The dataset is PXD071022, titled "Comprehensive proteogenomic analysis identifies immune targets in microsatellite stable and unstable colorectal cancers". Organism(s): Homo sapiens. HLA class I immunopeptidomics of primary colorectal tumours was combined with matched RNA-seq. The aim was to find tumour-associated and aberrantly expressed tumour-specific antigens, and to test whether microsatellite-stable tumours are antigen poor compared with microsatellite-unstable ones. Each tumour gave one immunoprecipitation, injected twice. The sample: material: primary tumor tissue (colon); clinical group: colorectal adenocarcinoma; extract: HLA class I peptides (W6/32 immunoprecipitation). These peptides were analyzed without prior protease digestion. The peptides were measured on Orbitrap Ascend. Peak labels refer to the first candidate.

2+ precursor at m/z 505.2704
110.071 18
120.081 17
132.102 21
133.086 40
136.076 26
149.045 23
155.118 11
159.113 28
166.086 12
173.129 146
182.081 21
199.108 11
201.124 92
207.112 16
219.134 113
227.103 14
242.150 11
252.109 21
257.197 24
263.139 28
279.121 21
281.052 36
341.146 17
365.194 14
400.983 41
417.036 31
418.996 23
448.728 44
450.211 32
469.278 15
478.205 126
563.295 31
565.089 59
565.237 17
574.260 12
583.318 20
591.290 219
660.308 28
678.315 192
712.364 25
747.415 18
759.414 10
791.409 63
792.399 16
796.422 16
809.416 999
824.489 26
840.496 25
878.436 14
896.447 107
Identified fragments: 132.102 is y1, 219.134 is y2, 469.278 is y4, 583.318 is y5, 712.364 is y6, 809.416 is y7, 896.447 is y8, 448.728 is y8^2+, 201.124 is b2, 678.315 is b6, 791.409 is b7, 878.436 is b8, 660.308 is b6-H2O, 173.129 is a2, 199.108 is internal PE-CO, 227.103 is internal PE, 252.109 is internal NH, 341.146 is internal PEN, 365.194 is internal NHI, 478.205 is internal PENH, 591.290 is internal PENHI, 110.071 is H immonium
Plausible peptides:
1) ISPENHISL [high, 99%]
Modified residues: none
Monoisotopic mass: 1008.5240 Da
Backbone bonds with an ion: 8 of 8
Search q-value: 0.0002
Protein: Interferon-inducible double-stranded RNA-dependent protein kinase activator A (PRKRA, O75569)
Observed mass: 1008.526 Da